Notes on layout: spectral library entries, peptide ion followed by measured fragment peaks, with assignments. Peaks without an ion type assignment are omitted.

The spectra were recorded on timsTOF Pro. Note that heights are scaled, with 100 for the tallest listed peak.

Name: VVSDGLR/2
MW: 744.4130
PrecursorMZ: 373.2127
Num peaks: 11
242.075 2 int. SDG-18
260.087 4 int. SDG
271.175 5 y2-17
328.194 3 y3-17
345.225 33 y3
460.250 5 y4
529.273 2 y5-18
530.255 10 y5-17
547.283 100 y5
628.336 6 y6-18
646.351 29 y6
P(correct): 0.99

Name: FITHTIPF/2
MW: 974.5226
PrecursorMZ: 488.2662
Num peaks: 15
250.134 8 b4(2+)
263.139 52 y2
298.664 6 y5-18(2+)
322.151 28 int. THT-18
340.162 24 int. THT
453.242 44 int. ITHT
471.270 28 a4
499.262 33 b4
572.317 23 a5
582.301 100 b5-18
600.315 97 b5
685.398 22 a6
695.386 64 b6-18
713.398 10 b6
715.373 6 y6
P(correct): 0.95